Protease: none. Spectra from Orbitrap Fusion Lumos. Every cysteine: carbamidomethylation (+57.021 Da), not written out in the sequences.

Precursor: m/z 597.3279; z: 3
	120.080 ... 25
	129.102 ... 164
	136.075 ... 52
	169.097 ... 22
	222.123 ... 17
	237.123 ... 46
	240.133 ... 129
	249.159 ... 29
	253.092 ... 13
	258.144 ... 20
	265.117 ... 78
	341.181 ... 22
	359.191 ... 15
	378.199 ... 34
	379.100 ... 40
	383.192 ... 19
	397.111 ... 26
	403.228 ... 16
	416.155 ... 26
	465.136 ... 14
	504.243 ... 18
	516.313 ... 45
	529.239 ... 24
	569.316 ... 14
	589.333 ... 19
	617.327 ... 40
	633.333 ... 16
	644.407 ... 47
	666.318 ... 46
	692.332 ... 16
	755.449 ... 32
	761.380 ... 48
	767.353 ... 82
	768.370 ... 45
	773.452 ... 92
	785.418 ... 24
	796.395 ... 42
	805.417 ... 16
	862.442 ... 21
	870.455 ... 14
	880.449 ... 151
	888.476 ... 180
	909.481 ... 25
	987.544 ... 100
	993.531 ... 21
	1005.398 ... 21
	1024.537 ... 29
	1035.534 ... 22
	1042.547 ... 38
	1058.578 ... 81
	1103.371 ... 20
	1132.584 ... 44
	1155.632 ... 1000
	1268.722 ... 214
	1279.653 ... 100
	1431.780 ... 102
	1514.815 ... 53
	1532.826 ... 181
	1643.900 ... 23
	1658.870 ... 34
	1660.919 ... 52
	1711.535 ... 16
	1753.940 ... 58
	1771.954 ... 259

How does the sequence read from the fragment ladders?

The 3+ precursor ion, m/z 597.3279, has neutral mass 1788.962 Da.

y series, reading in from the C-terminus, initial value water plus a proton (19.018):
y ion 403.228: +384.210 = a gap, not read here
y ion 516.313: +113.085 = L/I
y ion 644.407: +128.094 = K
y ion 773.452: +129.045 = E
y ion 888.476: +115.024 = D
y ion 987.544: +99.068 = V
y ion 1058.578: +71.034 = A
y ion 1155.632: +97.054 = P
y ion 1268.722: +113.090 = L/I
y ion 1431.780: +163.058 = Y
y ion 1532.826: +101.046 = T
y ion 1660.919: +128.093 = K
Final y -> MH+: 129.05 = E

b ladder, read from the N-terminal end, beginning with a proton (1.007):
b2 258.144: +257.137 = possibly E + K, or R + T (order not shown)
b3 359.191: +101.047 = T
b ion 1658.870: +1299.679 = a gap, not read here
From the final b ion to the full peptide (MH+, water subtracted): 113.09 = L/I

b 1658.870 plus y 403.228 differs from the neutral mass plus two protons by 271.12 = possibly D + R (order not shown)

Putting the steps together: EKTYLPAVDEKL[271.12 Da]L. This is not a full sequence. Each L may be isoleucine.

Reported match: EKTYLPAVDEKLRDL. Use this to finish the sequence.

The gap of 271.12 is RD, calculated 271.128.
Whole peptide: calculated 1788.962 Da, measured 1788.962.

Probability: 99%
Fragment matches: y3 403.228, y4 516.313, y5 644.407, y6 773.452, y7 888.476, y8 987.544, y9 1058.578, y10 1155.632, y11 1268.722, y12 1431.780, y13 1532.826, y14 1660.919, b2 258.144, b3 359.191, b14 1658.870, y10-H2O^2 569.316, y13-H2O 1514.815, y14-NH3 1643.900, b2-H2O 240.133, b3-H2O 341.181, b4-H2O 504.243, b5-H2O 617.327, b7-H2O 785.418, int PA 169.097, int TY-CO 237.123, int TY 265.117, int TYL 378.199, int PAVD 383.192, Y immonium 136.075